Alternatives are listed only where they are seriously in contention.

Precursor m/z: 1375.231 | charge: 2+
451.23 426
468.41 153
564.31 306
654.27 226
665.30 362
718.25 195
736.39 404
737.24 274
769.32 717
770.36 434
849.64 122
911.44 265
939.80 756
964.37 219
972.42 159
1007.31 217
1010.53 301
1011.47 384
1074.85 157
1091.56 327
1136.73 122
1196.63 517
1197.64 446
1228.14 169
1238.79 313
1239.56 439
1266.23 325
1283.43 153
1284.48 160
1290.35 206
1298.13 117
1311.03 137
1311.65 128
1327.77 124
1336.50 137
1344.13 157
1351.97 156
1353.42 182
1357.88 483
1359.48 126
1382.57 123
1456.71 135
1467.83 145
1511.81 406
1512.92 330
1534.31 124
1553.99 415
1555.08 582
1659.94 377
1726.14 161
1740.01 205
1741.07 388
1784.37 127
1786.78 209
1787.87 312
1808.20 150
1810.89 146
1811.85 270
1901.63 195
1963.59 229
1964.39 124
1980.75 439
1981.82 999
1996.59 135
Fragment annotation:
451.23	y1
564.31	y2
665.30	y3
736.39	y4
849.64	y5
1091.56	y7
1238.79	y8
1553.99	y11
1740.01	y13
1810.89	y14
1980.75	y16
468.41	b1
654.27	b3
769.32	b4
1010.53	b7
1196.63	b9
1283.43	b10
1382.57	b11
1511.81	b12
1786.78	b14
911.44	a6
770.36	b4 isotope
1197.64	b9 isotope
1512.92	b12 isotope
Likeliest peptide: (tmtpro)-YGEDGLAGESVEFQNLATLK(tmtpro) - 99%
PTMs: a TMTpro tag on the N-terminus and a TMTpro tag on K20
Formula: C110[13C]14H195N25[15N]4O40
Share of listed intensity explained: 44%
Bond coverage: 16 of 19
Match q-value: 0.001
From protein: DNA-directed RNA polymerase II subunit RPB1 (Polr2a, P08775)
Position in protein: 891-910
Taxon: Mus musculus
Neutral mass: 2748.447 Da

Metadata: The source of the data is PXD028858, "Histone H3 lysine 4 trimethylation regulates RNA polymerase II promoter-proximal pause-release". Sample organism: Mus musculus. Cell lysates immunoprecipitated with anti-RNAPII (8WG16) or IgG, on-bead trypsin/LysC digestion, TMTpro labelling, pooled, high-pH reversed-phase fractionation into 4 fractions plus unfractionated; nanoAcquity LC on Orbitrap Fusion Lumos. Sample details: strain: E14 embryonic stem cells, DPY30-mAID; material: cells; extract: immunoprecipitate; mixed conditions: vehicle (DMSO) 0 h and auxin 8 h; anti-RNA polymerase II and IgG control pull-downs. The sample was digested using trypsin. Instrument: Orbitrap Fusion Lumos; fragmentation: CID. Expect fragment mass errors of up to 0.5 m/z.